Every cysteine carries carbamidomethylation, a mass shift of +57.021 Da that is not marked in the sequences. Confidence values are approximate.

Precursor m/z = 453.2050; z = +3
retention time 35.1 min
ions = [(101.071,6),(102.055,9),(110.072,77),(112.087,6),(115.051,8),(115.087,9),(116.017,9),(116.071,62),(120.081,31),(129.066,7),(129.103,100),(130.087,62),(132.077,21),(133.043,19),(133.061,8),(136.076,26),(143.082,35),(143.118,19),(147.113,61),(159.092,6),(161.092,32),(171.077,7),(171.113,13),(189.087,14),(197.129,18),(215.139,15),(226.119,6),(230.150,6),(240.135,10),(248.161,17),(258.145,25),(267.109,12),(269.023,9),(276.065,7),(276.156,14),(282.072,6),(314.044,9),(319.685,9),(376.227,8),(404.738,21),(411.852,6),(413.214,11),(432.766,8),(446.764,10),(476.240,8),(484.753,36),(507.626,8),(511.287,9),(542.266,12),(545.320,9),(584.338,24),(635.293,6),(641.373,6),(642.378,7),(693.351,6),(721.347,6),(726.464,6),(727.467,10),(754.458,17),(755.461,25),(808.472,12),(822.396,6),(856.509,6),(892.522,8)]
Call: NCDCGLRSFTK
Posterior probability: 0.99
Chemical formula: C54H88N18O19S2 | Calculated mass: 1356.5915 Da | Share of listed intensity explained: 43% | Bonds covered: 7 of 10 | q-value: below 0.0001 | Protein match: Suppressor of tumorigenicity 14 protein homolog (St14, P56677) | Position in protein: 601-611 | Organism: Mus musculus
Assigned peaks:
| m/z | ion |
|---|---|
| 129.10 | y1-H2O+ |
| 116.07 | y2-NH3++ |
| 130.09 | y1-NH3+ |
| 147.11 | y1+ |
| 484.75 | y8++ |
| 120.08 | imm F |
| 404.74 | y7++ |
| 133.04 | imm C(cam) |
| 248.16 | y2+ |
| 808.47 | y7+ |
| 542.27 | y9++ |
| 319.69 | y5++ |
| 376.23 | y6++ |
| 476.24 | y8-NH3++ |
| 230.15 | y2-H2O+ |
| 112.09 | imm R-NH3 |

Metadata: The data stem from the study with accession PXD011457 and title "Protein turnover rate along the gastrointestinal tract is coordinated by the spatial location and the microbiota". The origin of the sample is Mus musculus. Sample details: fraction: SAX fraction pH 11. Enzyme used for proteolysis: trypsin. For these spectra the fragmentation method was HCD.